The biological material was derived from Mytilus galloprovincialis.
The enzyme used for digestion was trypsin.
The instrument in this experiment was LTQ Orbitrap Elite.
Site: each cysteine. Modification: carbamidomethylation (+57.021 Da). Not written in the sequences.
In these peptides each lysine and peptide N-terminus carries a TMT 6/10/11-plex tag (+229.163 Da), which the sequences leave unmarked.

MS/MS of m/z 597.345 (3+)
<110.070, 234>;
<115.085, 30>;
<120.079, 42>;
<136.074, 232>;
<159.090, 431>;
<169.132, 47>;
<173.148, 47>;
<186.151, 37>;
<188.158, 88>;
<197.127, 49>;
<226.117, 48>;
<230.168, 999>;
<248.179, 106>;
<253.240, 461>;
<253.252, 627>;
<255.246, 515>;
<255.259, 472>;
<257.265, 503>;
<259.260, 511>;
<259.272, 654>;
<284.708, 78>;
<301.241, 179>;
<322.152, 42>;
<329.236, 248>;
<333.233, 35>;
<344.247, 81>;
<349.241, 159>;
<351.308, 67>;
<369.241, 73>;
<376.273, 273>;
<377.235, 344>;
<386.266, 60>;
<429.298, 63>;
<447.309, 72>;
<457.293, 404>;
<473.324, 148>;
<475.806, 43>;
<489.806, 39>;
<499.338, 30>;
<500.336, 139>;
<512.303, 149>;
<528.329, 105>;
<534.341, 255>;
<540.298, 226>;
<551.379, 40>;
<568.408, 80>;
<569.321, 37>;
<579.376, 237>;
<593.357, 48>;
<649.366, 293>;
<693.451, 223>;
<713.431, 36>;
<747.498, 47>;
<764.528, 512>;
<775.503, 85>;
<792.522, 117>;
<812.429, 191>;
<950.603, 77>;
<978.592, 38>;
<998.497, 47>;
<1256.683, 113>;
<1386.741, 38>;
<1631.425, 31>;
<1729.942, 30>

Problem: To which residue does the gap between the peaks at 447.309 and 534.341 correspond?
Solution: Observed difference: 87.032. Matching residue: serine (S). Residue mass: 87.032.

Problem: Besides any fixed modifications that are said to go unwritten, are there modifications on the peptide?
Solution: No reportable modification.

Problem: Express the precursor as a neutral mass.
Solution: In daltons, 1789.013, from (m/z − 1.00728) × 3.

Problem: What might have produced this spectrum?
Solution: RPLPVWYDSAK
Certainty: 0.99
Lower-ranked matches: nothing close

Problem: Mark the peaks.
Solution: 136.074 immonium Y; 159.090 immonium W; 230.168 whole tag; 376.273 y1; 386.266 b1; 429.298 y2-H2O; 447.309 y2; 489.806 b6++; 534.341 y3; 568.408 a3; 579.376 b3-NH3; 649.366 y4; 693.451 b4; 764.528 a5; 775.503 b5-NH3; 792.522 b5; 812.429 y5; 950.603 a6; 978.592 b6; 998.497 y6; 1256.683 b8; 1386.741 y10-H2O

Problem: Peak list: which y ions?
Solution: y1, y2, y3, y4, y5 and y6.

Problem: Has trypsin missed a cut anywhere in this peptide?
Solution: None.

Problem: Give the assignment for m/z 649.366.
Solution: At m/z 649.366: y4, corresponding to the last 4 residues (DSAK), charge 1+.

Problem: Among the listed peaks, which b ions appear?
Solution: b1, b4, b5, b6 and b8.